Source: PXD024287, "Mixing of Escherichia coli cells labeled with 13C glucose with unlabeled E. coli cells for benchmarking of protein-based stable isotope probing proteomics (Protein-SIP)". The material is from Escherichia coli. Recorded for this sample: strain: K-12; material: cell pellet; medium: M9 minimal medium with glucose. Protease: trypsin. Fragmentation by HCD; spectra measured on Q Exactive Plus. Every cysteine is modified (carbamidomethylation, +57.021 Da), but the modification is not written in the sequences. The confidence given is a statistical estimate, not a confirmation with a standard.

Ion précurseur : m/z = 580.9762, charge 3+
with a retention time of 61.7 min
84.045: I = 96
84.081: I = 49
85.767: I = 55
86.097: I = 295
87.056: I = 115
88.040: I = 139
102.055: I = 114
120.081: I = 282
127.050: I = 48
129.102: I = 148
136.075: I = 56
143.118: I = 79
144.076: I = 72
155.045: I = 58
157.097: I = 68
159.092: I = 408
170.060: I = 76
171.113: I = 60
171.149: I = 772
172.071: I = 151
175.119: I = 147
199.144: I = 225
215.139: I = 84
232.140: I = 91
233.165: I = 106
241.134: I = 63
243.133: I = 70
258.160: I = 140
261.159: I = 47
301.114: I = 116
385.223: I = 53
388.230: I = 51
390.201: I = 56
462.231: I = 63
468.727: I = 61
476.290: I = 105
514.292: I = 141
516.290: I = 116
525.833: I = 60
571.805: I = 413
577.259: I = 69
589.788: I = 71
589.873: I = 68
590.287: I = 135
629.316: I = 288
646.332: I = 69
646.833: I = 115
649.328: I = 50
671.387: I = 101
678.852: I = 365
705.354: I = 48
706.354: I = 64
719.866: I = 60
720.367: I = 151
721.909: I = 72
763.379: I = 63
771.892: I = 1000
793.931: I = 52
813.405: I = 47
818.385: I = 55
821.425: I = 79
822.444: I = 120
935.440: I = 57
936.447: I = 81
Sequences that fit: {"VVWVDDRNQIQVNR": "99%"}
Modifications: none
Elemental formula: C75H121N25O23
Theoretical neutral mass: 1739.9067 Da
Error: +0.0 ppm
Bond coverage: 9 of 13
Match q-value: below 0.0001
Source protein: NADP-specific glutamate dehydrogenase (gdhA, P00370)
Observed mass: 1739.907 Da
Residues the ladder does not order: R7-I10, V12-N13
Marked peaks: 175.119 y_1, 388.230 y_3, 516.290 y_4, 514.292 y_8++, 571.805 y_9++, 629.316 y_10++, 678.852 y_11++, 771.892 y_12++, 821.425 y_13++, 199.144 b_2, 385.223 b_3, 763.379 y_12-NH3++, 171.149 a_2, 84.045 Imm-Q-NH3, 86.097 Imm-L/I, 87.056 Imm-N, 88.040 Imm-D, 159.092 Imm-W
Likely co-fragmented peptide: NGEFIEITEKDTEGR/3 at m/z 579.95, with 172.071 b_2, 232.140 y_2, 301.114 b_3, 462.231 y_4, 577.259 y_5, 705.354 y_6, 935.440 y_8